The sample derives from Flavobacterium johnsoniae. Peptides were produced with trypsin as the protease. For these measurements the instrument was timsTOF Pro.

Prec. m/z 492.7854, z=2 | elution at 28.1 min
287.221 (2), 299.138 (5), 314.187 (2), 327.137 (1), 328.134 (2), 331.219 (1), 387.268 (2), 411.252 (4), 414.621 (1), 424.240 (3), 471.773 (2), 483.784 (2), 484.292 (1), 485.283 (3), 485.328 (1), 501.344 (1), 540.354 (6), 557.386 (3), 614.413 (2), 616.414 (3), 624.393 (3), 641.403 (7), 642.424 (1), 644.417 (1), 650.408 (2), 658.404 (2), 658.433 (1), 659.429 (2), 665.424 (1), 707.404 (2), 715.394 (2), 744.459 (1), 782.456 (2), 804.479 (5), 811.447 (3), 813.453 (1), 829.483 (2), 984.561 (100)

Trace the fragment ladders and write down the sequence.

Taking the precursor at m/z 492.7854 with its charge of 2+, we get a neutral mass of 983.556 Da.

y ladder as read from the C-terminus, with water plus a proton (19.018) as the base:
y2 331.219: +312.201 = maybe R + R
y4 557.386: +226.167 = maybe L/I + L/I
y5 658.433: +101.047 = T
MH+ - last y ion: 326.13 = maybe Y + Y

Combined: [gap 326.13]T[gap 226.167][gap 312.201]. These steps give only the mass of each gap.

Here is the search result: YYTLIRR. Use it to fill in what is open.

Gap 326.13 -> YY (326.127)
Gap 226.167 -> LI (226.168)
Gap 312.201 -> RR (312.202)
Calculated mass 983.555 Da; observed 983.556 Da.

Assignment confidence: 0.99
Peak labels: [(299.138, "a2"), (327.137, "b2"), (331.219, "y2"), (411.252, "y6^2"), (540.354, "y4-NH3"), (557.386, "y4"), (641.403, "y5-NH3"), (658.433, "y5"), (984.561, "p")]